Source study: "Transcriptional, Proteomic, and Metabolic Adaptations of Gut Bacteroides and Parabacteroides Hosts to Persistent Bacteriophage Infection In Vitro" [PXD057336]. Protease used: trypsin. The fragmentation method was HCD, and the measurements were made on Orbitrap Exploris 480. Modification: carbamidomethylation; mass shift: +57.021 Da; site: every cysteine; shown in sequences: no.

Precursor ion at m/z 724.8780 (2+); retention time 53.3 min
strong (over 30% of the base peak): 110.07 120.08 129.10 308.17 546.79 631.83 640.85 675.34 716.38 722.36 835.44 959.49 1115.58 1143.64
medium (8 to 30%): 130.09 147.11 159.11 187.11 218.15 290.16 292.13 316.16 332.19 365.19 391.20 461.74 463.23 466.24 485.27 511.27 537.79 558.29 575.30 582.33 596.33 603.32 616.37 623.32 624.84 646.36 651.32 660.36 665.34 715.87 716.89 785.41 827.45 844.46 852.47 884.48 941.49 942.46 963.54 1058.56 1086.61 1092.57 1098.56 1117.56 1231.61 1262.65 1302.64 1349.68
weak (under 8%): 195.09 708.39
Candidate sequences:
#1 VSFGVDQIRDNAK (99%)
Mods: none | Chemical formula: C62H101N19O21 | Theoretical neutral mass: 1447.7419 Da | Precursor error: -0.3 ppm | Share of listed intensity explained: 53% | Bond coverage: 10 of 12 | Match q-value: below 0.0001 | From protein: Large ribosomal subunit protein uL1 (rplA, A0AAQ0RRW4) | Protein positions: 178-190 | Species: Bacteroides intestinalis | Precursor neutral mass: 1447.741 Da | Order taken from the database: Q7-I8, R9-D10
Peak labels: 120.08: immonium F | 129.10: y1-H2O | 130.09: y1-NH3 | 147.11: y1 | 159.11: a2 | 187.11: b2 | 218.15: y2 | 292.13: int. SFG | 316.16: b3-H2O | 332.19: y3 | 391.20: b4 | 558.29: y10++ | 603.32: y5 | 623.32: y11-NH3++ | 631.83: y11++ | 675.34: y12++ | 715.87: precursor-H2O++ | 716.38: precursor-H2O++ isotope | 844.46: y7 | 942.46: y8-NH3 | 959.49: y8 | 1058.56: y9 | 1098.56: y10-NH3 | 1115.58: y10 | 1117.56: b10 | 1231.61: b11 | 1262.65: y11 | 1302.64: b12 | 1349.68: y12